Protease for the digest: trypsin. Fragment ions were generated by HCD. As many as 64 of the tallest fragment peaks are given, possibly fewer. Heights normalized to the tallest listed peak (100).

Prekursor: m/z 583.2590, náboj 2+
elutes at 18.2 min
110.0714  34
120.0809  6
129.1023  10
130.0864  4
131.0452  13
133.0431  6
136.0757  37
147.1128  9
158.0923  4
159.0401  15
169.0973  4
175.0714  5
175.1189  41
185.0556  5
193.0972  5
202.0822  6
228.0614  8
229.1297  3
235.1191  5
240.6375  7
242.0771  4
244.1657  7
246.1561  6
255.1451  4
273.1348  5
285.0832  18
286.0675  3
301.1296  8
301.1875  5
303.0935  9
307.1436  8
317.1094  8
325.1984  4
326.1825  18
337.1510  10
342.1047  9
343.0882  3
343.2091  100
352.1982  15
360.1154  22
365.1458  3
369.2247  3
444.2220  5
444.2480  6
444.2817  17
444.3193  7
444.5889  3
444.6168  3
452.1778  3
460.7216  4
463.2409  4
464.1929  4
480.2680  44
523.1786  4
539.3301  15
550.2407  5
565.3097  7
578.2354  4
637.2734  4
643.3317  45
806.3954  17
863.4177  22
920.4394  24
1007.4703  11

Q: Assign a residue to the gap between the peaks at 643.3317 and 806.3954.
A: The step is 163.0637; tyrosine (Y) has residue mass 163.0633 and matches it.

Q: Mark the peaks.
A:
y3+: 343.2091
y5+: 643.3317
y4+: 480.2680
y1+: 175.1189
immonium Y: 136.0757
immonium H: 110.0714
y8+: 920.4394
b4+: 360.1154
y7+: 863.4177
b3-H2O+: 285.0832
y3-NH3+: 326.1825
y6+: 806.3954
b1+: 159.0401
a1+: 131.0452
y9+: 1007.4703
b4-H2O+: 342.1047
b3+: 303.0935
internal YH: 301.1296
b2-H2O+: 228.0614
y2+: 246.1561
internal SGG: 202.0822
internal YH-CO: 273.1348
internal HP: 235.1191
y4-NH3+: 463.2409
internal YYH: 464.1929
y3-H2O+: 325.1984
y1-NH3+: 158.0923
internal PA: 169.0973
b5+: 523.1786
y8++: 460.7216
internal SGGY: 365.1458
y2-NH3+: 229.1297

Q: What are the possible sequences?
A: (carb)-DSGGYYHPAR
Confidence: very high